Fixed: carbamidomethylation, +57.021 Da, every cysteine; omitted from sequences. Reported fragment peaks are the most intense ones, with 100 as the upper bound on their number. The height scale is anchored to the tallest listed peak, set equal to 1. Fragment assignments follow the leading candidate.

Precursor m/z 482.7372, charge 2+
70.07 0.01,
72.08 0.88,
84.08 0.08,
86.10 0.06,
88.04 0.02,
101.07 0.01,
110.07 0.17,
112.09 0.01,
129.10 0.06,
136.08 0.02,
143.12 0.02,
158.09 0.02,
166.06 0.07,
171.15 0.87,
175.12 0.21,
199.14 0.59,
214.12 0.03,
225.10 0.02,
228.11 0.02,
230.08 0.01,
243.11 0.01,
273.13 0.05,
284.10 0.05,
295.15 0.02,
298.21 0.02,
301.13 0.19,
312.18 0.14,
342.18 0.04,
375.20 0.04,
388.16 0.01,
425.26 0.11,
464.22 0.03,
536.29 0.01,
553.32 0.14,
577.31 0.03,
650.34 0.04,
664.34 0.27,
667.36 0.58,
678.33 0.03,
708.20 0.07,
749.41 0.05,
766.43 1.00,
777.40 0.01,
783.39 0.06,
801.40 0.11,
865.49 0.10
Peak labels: y1 +R (175.12) | y4 +MAS (464.22) | y5 +L (577.31) | y6 +S (664.34) | y7 +H (801.40) | b2 +YH (301.13) | b3 +S (388.16) | y1-17 (158.09) | y7-18 (783.39) | a2 (273.13) | imm. L/I (86.10) | imm. H (110.07) | imm. R-17 (112.09) | imm. Y (136.08)
Interpretation: YHSLMASR
Chance of being right: 99%
Modified residues: none; Molecular formula: C41H65N13O12S; Error: +0.2 ppm; Explained intensity: 19%; Bond coverage: 5 of 7; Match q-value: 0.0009; Residues whose order the peaks leave open: M5-S7
Likely interfering peptide: VVVNQLHR (2+, m/z 482.79): b2 (199.14) | b3 (298.21) | y2 (312.18) | y3 (425.26) | y4 (553.32) | y5 (667.36) | y6 (766.43) | y7 (865.49)

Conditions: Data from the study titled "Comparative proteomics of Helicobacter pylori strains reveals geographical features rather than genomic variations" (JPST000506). Sample conditions: organism: Helicobacter pylori. Peptides were produced with trypsin as the protease.